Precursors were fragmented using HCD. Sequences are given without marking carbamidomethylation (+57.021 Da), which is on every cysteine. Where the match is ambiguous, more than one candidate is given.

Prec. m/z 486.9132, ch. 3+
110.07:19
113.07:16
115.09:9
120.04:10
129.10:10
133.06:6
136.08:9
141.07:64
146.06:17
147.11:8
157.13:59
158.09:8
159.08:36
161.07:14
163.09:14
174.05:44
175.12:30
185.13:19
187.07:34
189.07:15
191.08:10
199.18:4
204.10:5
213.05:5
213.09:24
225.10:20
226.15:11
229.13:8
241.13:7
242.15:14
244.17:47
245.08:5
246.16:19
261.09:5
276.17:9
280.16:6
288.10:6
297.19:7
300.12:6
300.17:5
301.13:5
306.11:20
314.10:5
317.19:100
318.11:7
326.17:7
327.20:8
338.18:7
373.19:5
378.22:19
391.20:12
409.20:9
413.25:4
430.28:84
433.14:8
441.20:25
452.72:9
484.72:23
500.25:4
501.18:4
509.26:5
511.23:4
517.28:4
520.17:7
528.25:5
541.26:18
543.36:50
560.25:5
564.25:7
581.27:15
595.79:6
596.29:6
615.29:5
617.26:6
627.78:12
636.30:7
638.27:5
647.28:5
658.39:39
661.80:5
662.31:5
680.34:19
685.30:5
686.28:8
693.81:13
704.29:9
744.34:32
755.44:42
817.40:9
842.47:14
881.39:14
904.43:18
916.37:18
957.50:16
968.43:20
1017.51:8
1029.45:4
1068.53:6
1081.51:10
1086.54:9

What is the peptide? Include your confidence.
AIGMEDSPDLLAAR (confidence 99%)

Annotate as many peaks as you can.
157.13 a2, 158.09 y1-NH3, 175.12 y1, 185.13 b2, 229.13 y2-NH3, 242.15 b3, 246.16 y2, 300.12 DSP internal, 300.17 y3-NH3, 317.19 y3, 318.11 GME internal, 326.17 PDL internal, 373.19 b4, 378.22 y7 2+, 413.25 y4-NH3, 430.28 y4, 433.14 GMED internal, 543.36 y5, 617.26 b6, 658.39 y6, 686.28 b7-H2O, 704.29 b7, 755.44 y7, 842.47 y8, 916.37 b9, 957.50 y9, 1029.45 b10, 1068.53 y10-H2O, 1086.54 y10